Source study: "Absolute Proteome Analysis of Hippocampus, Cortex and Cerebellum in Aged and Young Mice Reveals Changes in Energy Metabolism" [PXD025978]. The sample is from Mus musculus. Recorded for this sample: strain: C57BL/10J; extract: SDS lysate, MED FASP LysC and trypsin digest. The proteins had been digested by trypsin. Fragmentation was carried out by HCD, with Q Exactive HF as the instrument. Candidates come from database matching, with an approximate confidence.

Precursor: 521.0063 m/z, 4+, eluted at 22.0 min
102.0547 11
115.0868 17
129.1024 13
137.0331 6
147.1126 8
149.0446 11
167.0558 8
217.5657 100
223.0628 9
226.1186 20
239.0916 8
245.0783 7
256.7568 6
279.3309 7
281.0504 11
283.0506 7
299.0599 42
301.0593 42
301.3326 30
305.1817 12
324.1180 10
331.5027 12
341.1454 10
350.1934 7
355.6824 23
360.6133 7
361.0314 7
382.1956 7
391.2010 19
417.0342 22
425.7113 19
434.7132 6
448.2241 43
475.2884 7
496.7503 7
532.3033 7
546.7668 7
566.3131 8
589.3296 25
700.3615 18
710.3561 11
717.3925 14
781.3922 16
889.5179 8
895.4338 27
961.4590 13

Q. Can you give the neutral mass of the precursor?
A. (m/z − 1.00728) × 4 = 2079.996 Da.

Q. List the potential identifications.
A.
- RLHSTDANPQDEQGGGLGTK (0.99)

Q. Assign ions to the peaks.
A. 147.11 = y1+ | 305.18 = y3+ | 475.29 = y5+ | 532.30 = y6+ | 589.33 = y7+ | 717.39 = y8+ | 961.46 = y10+ | 710.36 = b6+ | 355.68 = b6++ | 781.39 = b7+ | 391.20 = b7++ | 895.43 = b8+ | 448.22 = b8++ | 496.75 = b9++ | 331.50 = b9+++ | 129.10 = y1-H2O+ | 700.36 = y8-NH3+ | 350.19 = y8-H2O++ | 382.20 = b7-H2O++ | 341.15 = PQD internal | 102.05 = imm(E)